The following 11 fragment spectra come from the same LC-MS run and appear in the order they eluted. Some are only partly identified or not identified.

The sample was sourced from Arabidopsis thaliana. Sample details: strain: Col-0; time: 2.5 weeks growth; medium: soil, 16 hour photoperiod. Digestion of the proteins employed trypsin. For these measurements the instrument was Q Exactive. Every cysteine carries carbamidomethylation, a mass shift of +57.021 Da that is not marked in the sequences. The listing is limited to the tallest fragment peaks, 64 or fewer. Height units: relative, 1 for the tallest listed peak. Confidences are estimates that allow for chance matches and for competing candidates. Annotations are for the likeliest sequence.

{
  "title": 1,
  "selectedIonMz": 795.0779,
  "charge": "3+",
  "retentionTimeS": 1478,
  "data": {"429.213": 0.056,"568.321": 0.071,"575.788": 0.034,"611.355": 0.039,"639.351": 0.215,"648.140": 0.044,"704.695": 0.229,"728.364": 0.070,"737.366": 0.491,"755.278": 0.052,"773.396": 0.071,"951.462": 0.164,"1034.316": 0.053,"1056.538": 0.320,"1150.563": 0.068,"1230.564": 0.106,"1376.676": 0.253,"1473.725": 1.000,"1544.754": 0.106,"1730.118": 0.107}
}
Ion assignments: {"y11": 1150.563, "y11^2+": 575.788, "y13": 1376.676, "y14": 1473.725, "y14^2+": 737.366, "y15": 1544.754, "y18^2+": 951.462, "y20^2+": 1056.538, "y20^3+": 704.695, "y14-H2O^2+": 728.364, "int. TQQA": 429.213, "int. PITQQA": 639.351}
Match: TAVPITQQAPPETSTNNSSSKPK, 90%
Modifications: none
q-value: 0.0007

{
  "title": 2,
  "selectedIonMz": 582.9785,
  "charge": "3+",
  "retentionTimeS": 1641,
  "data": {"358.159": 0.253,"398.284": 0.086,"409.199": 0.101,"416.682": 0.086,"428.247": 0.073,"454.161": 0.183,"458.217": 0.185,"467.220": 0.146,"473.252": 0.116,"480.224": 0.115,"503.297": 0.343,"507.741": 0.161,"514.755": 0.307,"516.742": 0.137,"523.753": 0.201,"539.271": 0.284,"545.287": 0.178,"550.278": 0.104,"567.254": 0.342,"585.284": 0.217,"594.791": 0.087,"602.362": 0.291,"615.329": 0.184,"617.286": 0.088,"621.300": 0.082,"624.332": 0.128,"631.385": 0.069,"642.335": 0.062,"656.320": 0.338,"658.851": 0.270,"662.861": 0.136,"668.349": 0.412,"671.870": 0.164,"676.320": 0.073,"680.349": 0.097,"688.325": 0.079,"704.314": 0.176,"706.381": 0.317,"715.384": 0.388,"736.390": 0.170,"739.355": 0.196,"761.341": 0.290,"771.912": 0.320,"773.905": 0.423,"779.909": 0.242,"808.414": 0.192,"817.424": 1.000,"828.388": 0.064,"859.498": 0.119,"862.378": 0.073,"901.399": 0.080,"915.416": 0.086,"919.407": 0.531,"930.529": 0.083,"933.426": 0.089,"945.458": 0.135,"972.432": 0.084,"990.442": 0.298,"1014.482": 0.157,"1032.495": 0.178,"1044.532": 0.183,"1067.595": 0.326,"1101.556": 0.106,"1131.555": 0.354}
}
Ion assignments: {"y6": 602.362, "y9": 859.498, "y10": 930.529, "y11": 1067.595, "y16^2+": 773.905, "y17^2+": 817.424, "y17^3+": 545.287, "b6": 567.254, "b7": 680.349, "b8^2+": 409.199, "b10": 945.458, "b11^2+": 523.753, "b15^2+": 715.384, "b16^2+": 771.912, "y4-H2O": 428.247, "y15-H2O^2+": 736.390, "y17-H2O^2+": 808.414, "b11-H2O^2+": 514.755, "b14-H2O^2+": 642.335, "b15-H2O^2+": 706.381}
Match: LSGGDHIHAGTVVGKLEG, 99%
Modifications: none
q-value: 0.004
Protein's organism: Arabidopsis thaliana

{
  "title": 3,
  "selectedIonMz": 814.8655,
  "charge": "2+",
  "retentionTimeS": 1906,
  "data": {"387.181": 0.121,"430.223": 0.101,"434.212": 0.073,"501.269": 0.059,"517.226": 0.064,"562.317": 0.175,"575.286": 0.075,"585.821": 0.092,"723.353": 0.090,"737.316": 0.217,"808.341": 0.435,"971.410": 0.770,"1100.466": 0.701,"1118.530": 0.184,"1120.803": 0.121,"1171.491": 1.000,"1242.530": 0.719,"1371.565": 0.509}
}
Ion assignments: {"y3": 434.212, "y5": 737.316, "y6": 808.341, "y7": 971.410, "y8": 1100.466, "y9": 1171.491, "y10": 1242.530, "y11": 1371.565, "b4": 387.181}
Match: SGIEAAEYACE[+14.0157]MQR, 80%; else SGIEAAEYACEMQR[+14.0157], 5%
The site of the modification is ambiguous.
Protein's organism: Arabidopsis thaliana

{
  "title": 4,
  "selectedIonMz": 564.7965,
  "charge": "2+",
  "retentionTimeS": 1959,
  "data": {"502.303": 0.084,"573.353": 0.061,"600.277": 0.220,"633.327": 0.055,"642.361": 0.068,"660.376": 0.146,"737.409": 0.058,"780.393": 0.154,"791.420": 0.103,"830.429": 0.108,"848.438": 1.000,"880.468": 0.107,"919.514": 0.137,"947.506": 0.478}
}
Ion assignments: {"b4": 502.303, "b6": 660.376, "b7": 791.420, "b8": 848.438, "b9": 947.506, "b6-H2O": 642.361, "b8-H2O": 830.429, "a9": 919.514}
Match: KPYIASMGVY, 99%
Modifications: none
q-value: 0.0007

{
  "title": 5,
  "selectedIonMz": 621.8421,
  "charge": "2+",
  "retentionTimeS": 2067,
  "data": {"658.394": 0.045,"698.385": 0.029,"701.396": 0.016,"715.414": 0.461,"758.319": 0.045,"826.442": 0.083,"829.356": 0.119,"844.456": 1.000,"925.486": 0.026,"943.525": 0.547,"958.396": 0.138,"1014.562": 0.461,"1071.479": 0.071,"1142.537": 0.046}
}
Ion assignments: {"y5": 658.394, "y6": 715.414, "y7": 844.456, "y8": 943.525, "y9": 1014.562, "y6-NH3": 698.385, "y7-H2O": 826.442}
Match: DLAVEGNE[+14.0157]IIR, 75%; else DLAVEGNEIIR[+14.0157], 10%
The site of the modification is ambiguous.
Protein's organism: Arabidopsis thaliana

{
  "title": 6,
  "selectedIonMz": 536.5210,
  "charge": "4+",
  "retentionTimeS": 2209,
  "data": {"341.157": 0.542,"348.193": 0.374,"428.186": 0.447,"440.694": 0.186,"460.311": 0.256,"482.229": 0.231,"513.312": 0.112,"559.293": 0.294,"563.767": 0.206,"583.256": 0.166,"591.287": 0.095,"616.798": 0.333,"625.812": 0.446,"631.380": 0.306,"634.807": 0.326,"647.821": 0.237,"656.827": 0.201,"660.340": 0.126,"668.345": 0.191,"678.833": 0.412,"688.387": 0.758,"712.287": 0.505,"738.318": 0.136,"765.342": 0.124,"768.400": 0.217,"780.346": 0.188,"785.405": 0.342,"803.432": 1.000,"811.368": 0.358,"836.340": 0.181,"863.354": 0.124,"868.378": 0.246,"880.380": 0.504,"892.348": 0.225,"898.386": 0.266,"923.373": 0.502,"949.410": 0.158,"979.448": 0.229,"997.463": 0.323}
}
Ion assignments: {"y4": 460.311, "y6": 631.380, "y7": 688.387, "y8": 803.432, "b3": 348.193, "b5": 559.293, "b6": 712.287, "b7": 811.368, "b8": 898.386, "b9": 997.463, "y8-H2O": 785.405, "b8-H2O": 880.380, "b9-H2O": 979.448}
Match: FISPNEVSVETIDGGNTIVK + an aluminium ion in place of three protons (+23.958 Da) (site open), 90%

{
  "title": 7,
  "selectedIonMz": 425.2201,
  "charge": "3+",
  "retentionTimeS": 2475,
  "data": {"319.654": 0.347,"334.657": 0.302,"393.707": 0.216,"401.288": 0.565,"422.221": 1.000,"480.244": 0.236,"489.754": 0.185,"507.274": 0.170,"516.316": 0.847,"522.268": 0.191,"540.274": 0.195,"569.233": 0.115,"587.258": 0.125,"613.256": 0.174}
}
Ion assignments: {"y3": 401.288, "y4": 540.274, "y6^2+": 393.707, "y7^2+": 422.221, "y4-H2O": 522.268}
Match: ESTLGFVDLLR with an aluminium ion in place of three protons (+23.958 Da); the site is not settled, 40%

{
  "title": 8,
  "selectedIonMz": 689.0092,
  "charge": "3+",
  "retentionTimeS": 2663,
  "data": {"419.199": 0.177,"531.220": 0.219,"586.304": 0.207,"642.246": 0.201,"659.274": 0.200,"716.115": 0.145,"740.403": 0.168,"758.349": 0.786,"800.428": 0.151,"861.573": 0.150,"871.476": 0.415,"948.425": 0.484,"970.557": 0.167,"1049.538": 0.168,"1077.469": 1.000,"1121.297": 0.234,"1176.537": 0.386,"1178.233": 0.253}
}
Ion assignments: {"y5": 531.220, "y6": 659.274, "y7": 758.349, "y8": 948.425, "y9": 1077.469, "y10": 1176.537, "b7-H2O": 586.304, "b10-H2O": 871.476, "int. VEW[+3.9949]": 419.199}
Match: AATGFGVATLVEW[+3.9949]VQNHSSS, 40%

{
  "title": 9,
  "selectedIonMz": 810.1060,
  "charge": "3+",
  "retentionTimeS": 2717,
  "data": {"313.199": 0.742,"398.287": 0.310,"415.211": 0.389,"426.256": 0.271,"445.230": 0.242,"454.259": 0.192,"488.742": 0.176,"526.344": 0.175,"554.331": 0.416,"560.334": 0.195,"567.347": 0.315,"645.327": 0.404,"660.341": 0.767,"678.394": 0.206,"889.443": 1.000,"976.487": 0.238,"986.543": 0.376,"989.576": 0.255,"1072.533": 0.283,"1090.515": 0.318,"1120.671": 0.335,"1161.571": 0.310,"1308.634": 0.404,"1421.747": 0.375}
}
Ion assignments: {"y6": 645.327, "y8": 889.443, "y8^2+": 445.230, "y9": 976.487, "y9^2+": 488.742, "y10": 1090.515, "y11": 1161.571, "y12": 1308.634, "b6": 554.331, "b12": 1120.671, "y10-H2O": 1072.533, "b11-H2O": 989.576, "int. PFTEGK": 660.341}
Match: AGLALQPIATALFANSPFTEGKPN, 90%
Modifications: none
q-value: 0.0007

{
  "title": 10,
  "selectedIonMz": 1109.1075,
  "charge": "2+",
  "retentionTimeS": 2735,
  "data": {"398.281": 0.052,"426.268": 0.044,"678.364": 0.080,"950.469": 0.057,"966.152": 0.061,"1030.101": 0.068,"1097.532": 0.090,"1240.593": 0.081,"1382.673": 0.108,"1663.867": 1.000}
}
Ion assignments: {"y9": 950.469, "y10": 1097.532, "y13": 1382.673, "y16": 1663.867, "b5": 426.268}
Match: AGLALQPIATALFANSPFTEGK, 60%

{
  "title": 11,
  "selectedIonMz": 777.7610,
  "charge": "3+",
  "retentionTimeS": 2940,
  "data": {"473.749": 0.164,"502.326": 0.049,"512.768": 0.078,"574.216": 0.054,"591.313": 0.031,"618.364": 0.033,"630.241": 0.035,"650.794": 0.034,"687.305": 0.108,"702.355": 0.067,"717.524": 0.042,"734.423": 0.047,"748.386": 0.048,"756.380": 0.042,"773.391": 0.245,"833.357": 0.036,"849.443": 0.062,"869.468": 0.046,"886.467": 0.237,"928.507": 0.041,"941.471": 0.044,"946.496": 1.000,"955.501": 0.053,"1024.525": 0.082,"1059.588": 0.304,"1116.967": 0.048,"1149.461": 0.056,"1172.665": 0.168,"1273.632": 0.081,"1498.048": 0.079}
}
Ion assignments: {"y4": 502.326, "y6": 748.386, "y7": 849.443, "y8": 946.496, "y8^2+": 473.749, "y9": 1059.588, "y10": 1172.665, "b6": 702.355, "b7": 773.391, "b8": 886.467, "b9-H2O": 955.501, "int. PTMDEL": 687.305}
Match: ALM[+15.9949]LQEALSSVILPTMDELIK, 90%
Modifications: oxidation on M3
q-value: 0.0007